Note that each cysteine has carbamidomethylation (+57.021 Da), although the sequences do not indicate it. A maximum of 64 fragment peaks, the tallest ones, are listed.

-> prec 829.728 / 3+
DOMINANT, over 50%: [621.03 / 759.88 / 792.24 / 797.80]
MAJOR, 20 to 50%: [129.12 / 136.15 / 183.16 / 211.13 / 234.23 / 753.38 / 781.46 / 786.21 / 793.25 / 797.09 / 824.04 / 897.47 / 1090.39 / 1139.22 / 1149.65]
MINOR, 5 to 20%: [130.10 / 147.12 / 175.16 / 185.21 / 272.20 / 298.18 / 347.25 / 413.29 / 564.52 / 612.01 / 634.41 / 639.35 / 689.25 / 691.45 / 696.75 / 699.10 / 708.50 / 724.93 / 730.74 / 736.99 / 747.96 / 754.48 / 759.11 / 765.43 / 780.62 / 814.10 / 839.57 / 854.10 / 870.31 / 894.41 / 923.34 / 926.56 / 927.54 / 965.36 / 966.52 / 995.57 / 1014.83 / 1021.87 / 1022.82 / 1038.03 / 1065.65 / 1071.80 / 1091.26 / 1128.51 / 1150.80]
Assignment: LPSDTEKEDRS(+79.97)PSAIFSAELSK
Probability: 70%
Runners-up: LPSDT(+79.97)EKEDRSPSAIFSAELSK [25%]
Taxon: Homo sapiens
Identified fragments (best match): 129.12 [y1-H2O] | 147.12 [y1] | 183.16 [a2] | 211.13 [b2] | 234.23 [y2] | 298.18 [b3] | 347.25 [y3] | 413.29 [b4] | 621.03 [b11-H3PO4++] | 634.41 [y6] | 736.99 [y13++] | 759.88 [y20+++] | 781.46 [y7] | 792.24 [y21+++] | 824.04 [p-H2O+++] | 854.10 [b15++] | 894.41 [y8] | 923.34 [y16++] | 1038.03 [y18++] | 1090.39 [y20-H3PO4++] | 1139.22 [y20++] | 1149.65 [y11] | 1150.80 [y11 M+1]

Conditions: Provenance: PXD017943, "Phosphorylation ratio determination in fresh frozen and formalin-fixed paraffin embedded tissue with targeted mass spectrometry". This one is from Homo sapiens. Sample conditions: material: fresh frozen brain tissue; clinical group: normal brain. Measured on Orbitrap Fusion Lumos. Expect fragment mass errors of up to 0.5 m/z.